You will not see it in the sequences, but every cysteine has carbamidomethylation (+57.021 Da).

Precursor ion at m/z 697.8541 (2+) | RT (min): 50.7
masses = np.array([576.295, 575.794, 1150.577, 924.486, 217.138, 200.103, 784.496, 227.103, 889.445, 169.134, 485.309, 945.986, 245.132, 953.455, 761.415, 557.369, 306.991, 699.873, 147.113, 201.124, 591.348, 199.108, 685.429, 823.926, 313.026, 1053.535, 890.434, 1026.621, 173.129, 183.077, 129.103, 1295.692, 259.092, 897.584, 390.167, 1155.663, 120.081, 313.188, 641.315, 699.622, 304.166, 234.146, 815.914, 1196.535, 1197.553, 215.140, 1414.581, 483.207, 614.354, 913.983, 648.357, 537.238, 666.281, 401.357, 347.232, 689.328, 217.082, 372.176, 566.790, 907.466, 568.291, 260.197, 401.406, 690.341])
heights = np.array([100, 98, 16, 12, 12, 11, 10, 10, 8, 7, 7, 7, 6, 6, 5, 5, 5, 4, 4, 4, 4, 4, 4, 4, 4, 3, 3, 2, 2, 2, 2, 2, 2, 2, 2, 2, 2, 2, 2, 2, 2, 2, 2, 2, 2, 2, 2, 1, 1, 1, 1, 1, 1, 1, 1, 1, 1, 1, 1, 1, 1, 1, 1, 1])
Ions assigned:
147.11: y1
260.20: y2
485.31: y4
614.35: y5
761.42: y6
924.49: y7
1053.54: y8
1150.58: y9
575.79: y9²⁺
641.32: y10²⁺
245.13: b2
129.10: y1-H2O
907.47: y7-NH3
566.79: y9-H2O²⁺
217.14: a2
199.11: int(PE-CO)
227.10: int(PE)
390.17: int(PEY)
537.24: int(PEYF)
666.28: int(PEYFE)
120.08: F immonium
576.30: y9²⁺ isotope
Ranking: {"LMPEYFEPQIK": "99%"}
PTMs: none
Monoisotopic mass: 1393.6952 Da
Share of listed intensity explained: 69%
Bond coverage: 9 of 10
From protein: Small ribosomal subunit protein mS39 (PTCD3, Q96EY7)
Species: Homo sapiens
Neutral mass: 1393.694 Da
Residues whose order the peaks leave open: P8-Q9

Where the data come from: Biological source: Homo sapiens. Note that fragmentation was by HCD.